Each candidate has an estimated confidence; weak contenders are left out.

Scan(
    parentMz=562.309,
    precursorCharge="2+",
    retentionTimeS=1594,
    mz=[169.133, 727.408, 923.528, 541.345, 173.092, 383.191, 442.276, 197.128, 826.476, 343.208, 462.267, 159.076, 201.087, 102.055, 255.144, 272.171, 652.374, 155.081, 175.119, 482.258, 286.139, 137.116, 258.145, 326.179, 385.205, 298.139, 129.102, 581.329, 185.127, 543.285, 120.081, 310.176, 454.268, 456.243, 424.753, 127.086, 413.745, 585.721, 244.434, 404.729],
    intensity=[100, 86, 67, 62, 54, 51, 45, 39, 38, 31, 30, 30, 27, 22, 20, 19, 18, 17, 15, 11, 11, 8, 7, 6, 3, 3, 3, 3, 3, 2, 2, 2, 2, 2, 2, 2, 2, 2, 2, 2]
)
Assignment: AEPVE[+57.0215]VVAPR
Confidence in the match: probable, 90%
Modifications: carbamidomethylation on E5
Formula: C49H82N14O16
Calculated monoisotopic mass: 1122.6033 Da
Matched intensity: 89%
Source protein: Poly [ADP-ribose] polymerase 1 (PARP1, P09874)
Location: 487-496
Peak identities: 102.055 imm E, 169.133 internal-PV-CO, 173.092 a2, 175.119 y1, 197.128 internal-PV, 201.087 b2, 255.144 y2-NH3, 258.145 internal-VE[+57.0215]-CO, 272.171 y2, 286.139 internal-VE[+57.0215], 298.139 b3, 326.179 y3-NH3, 343.208 y3, 383.191 internal-PVE[+57.0215], 385.205 internal-VE[+57.0215]V, 413.745 y7 2+, 442.276 y4, 456.243 internal-E[+57.0215]VVA, 462.267 y8 2+, 482.258 internal-PVE[+57.0215]V, 541.345 y5, 581.329 internal-PVE[+57.0215]VV, 727.408 y6, 826.476 y7, 923.528 y8

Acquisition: The material is from Homo sapiens. Sample details: strain: HEK293T; material: nuclear extract pull-down; extract: mononucleosome pull-down, in-gel digest; bait: H2AK119ub1 mononucleosome and unmodified H2A mononucleosome mixed. Digestion of the proteins employed trypsin. Fragmentation by HCD; spectra measured on Q Exactive.